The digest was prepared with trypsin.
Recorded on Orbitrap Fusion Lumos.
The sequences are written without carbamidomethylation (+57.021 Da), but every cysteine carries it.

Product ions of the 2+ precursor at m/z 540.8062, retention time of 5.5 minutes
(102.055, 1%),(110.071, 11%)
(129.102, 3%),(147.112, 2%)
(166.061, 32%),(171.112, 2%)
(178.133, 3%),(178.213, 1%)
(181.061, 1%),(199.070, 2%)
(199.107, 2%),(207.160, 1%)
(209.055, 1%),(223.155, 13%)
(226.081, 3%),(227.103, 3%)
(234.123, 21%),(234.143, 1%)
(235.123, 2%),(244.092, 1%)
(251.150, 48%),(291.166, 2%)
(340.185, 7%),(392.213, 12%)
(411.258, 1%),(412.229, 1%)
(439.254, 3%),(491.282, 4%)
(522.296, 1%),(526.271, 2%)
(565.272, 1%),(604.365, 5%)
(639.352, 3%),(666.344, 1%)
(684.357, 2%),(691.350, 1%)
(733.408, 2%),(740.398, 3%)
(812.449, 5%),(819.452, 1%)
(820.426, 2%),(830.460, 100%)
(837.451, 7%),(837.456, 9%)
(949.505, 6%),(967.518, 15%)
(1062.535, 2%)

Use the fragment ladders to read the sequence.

With m/z 540.8062 and charge 2+, the precursor has a neutral mass of 1079.598 Da.

y series read C-terminus first; origin at water plus a proton (19.018):
y1 147.112: +128.094 = K
y2 234.143: +87.031 = S
y3 291.166: +57.023 = G
y4 392.213: +101.047 = T
y5 491.282: +99.069 = V
y6 604.365: +113.083 = L/I
y7 733.408: +129.043 = E
y8 830.460: +97.052 = P
y9 967.518: +137.058 = H
Mass difference, last y ion to MH+: 113.09 = L/I

Answer: the peptide is IHPELVTGSK, with calculated mass 1079.598 Da. The masses do not tell L from I, so that choice is not read from the ladders.

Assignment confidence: 99%
Assigned peaks:
147.112	y1
234.143	y2
291.166	y3
392.213	y4
491.282	y5
604.365	y6
733.408	y7
830.460	y8
967.518	y9
251.150	b2
129.102	y1-18
812.449	y8-18
949.505	y9-18
223.155	a2
199.107	int. PE-28
227.103	int. PE
340.185	int. PEL
439.254	int. PELV
102.055	Imm-E
110.071	Imm-H